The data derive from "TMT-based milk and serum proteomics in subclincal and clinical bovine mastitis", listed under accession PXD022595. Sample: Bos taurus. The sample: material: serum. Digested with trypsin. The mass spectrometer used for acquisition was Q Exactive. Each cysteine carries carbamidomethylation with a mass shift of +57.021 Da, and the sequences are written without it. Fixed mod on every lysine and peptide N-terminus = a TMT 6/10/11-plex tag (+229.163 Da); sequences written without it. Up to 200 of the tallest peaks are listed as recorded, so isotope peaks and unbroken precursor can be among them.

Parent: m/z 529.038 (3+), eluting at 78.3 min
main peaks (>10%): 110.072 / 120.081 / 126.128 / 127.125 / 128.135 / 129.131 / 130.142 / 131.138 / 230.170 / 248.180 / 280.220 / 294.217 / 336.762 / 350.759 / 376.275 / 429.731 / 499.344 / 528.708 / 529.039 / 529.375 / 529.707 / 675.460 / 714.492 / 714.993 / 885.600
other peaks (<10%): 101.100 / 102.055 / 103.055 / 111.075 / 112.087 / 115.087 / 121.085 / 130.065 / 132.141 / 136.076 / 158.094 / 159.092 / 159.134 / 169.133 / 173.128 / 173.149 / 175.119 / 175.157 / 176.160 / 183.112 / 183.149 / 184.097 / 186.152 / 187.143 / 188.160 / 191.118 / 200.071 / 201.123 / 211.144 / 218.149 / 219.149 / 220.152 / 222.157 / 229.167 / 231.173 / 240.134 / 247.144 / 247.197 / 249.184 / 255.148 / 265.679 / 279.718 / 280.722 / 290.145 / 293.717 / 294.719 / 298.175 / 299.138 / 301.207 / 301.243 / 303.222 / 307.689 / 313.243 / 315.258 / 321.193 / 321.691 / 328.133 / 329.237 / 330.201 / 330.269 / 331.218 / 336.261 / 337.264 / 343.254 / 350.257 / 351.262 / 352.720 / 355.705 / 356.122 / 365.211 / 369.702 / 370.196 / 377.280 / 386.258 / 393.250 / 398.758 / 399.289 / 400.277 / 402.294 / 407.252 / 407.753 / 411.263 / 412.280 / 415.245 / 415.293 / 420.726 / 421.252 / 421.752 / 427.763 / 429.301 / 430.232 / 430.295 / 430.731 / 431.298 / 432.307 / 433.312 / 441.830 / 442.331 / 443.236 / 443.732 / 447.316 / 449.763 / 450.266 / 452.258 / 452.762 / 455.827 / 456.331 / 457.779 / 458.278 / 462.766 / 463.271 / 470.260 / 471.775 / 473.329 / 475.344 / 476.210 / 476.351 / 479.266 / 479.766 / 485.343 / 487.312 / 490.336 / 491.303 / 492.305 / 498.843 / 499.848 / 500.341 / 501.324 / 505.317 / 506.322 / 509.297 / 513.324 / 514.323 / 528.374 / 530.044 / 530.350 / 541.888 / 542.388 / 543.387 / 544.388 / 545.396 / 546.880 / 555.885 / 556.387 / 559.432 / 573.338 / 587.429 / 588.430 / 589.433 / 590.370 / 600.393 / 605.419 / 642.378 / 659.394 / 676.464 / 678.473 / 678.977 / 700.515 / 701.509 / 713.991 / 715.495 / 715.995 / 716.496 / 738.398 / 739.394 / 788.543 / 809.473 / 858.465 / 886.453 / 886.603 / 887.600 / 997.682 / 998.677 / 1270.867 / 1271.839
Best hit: KIPLSLVK (0.99)
Mods: only the fixed ones
Monoisotopic mass: 1584.0947 Da
Intensity explained: 59%
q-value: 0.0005
Observed mass: 1584.092 Da
Fragment ions:
- 126.128: reporter
- 127.125: reporter
- 128.135: reporter
- 129.131: reporter
- 130.142: reporter
- 131.138: reporter
- 132.141: reporter iso1
- 230.170: whole tag
- 231.173: whole tag iso1
- 294.217: b1++
- 294.719: b1++ iso1
- 298.175: internal-PLS
- 350.759: b2++
- 351.262: b2++ iso1
- 376.275: y1
- 377.280: y1 iso1
- 386.258: y5-NH3++
- 399.289: b3++
- 411.263: internal-IPLS
- 447.316: b4-NH3++
- 455.827: b4++
- 456.331: b4++ iso1
- 475.344: y2
- 476.351: y2 iso1
- 490.336: b5-H2O++
- 499.344: b5++
- 499.848: b5++ iso1
- 529.039: prec+++
- 529.375: prec+++ iso1
- 529.707: prec+++ iso2
- 530.044: prec+++ iso3
- 546.880: b6-H2O++
- 555.885: b6++
- 556.387: b6++ iso1
- 559.432: a1
- 587.429: b1
- 588.430: b1 iso1
- 589.433: b1 iso2
- 605.419: b7++
- 675.460: y4
- 676.464: y4 iso1
- 700.515: b2
- 788.543: y5
- 885.600: y6
- 886.603: y6 iso1
- 887.600: y6 iso2
- 997.682: b5
- 998.677: b5 iso1